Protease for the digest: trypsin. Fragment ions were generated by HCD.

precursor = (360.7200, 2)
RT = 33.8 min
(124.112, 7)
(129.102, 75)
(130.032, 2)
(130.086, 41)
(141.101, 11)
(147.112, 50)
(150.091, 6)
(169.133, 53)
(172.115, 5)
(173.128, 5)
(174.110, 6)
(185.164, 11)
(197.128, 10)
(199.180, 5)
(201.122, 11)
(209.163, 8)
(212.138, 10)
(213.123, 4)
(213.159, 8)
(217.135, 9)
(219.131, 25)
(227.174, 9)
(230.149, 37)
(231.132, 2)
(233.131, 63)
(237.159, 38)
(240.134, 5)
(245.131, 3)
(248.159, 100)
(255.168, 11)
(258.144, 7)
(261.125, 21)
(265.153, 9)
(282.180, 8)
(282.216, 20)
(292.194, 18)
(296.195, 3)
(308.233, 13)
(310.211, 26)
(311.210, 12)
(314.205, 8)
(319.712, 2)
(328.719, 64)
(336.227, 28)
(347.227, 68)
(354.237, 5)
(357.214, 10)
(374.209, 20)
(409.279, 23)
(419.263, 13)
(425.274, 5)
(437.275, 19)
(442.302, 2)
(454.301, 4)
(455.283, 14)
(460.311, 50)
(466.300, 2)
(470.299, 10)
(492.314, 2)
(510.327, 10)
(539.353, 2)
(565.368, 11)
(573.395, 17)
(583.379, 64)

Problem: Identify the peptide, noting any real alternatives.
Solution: M[Oxidation]LLVTK
Estimated confidence: 0.90

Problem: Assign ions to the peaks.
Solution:
129.102: y1-H2O
130.086: y1-NH3
147.112: y1
197.128: b2-CH4SO
230.149: y2-H2O
231.132: y2-NH3
233.131: a2
248.159: y2
261.125: b2
296.195: LVT-H2O internal
310.211: b3-CH4SO
314.205: LVT internal
328.719: prec-CH4SO^2
347.227: y3
374.209: b3
409.279: b4-CH4SO
442.302: y4-H2O
460.311: y4
510.327: b5-CH4SO
573.395: y5

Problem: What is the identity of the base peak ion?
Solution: m/z 248.159 is assigned as y2, that is, the last 2 residues (TK), charge 1+.

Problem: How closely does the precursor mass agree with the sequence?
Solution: The m/z should be 360.7199 in theory, so the error is +0.4 ppm.

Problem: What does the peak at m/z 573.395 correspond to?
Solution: Peak m/z 573.395 -> y5: the last 5 residues (LLVTK), charge 1+.

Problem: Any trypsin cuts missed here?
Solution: None were missed.